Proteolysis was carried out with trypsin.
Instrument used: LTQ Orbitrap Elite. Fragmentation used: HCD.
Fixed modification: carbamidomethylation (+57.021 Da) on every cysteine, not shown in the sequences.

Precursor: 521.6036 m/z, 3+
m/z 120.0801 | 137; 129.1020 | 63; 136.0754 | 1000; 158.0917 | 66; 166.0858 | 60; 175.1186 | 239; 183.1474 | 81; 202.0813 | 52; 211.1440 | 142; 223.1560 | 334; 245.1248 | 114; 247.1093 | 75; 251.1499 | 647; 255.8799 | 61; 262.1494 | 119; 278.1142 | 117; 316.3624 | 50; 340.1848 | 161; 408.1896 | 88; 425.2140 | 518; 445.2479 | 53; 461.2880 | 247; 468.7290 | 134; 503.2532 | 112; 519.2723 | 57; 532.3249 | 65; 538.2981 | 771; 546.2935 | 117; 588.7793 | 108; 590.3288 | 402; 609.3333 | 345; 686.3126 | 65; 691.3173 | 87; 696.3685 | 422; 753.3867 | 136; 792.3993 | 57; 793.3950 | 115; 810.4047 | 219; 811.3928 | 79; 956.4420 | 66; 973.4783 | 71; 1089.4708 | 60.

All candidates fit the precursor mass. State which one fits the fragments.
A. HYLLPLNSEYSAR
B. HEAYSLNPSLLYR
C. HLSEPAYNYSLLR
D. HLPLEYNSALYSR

HLPLEYNSALYSR, choice D. Looking at matched b and y ions, we get 1 for A, 2 for B, 2 for C and 12 for D.

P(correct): 99%
Annotation:
imm. Y	136.08
y1-NH3	158.09
y1	175.12
int(LP-CO)	183.15
int(NS)	202.08
int(LP)	211.14
a2	223.16
y2-NH3	245.12
b2	251.15
y2	262.15
int(YN)	278.11
int(PLE)	340.18
y3-NH3	408.19
y3	425.21
b4	461.29
b8-H2O^2	468.73
int(PLEY)	503.25
y4	538.30
b5	590.33
y5	609.33
y6	696.37
b6	753.39
y7-H2O	792.40
y7-NH3	793.40
y7	810.40
y8-NH3	956.44
y8	973.48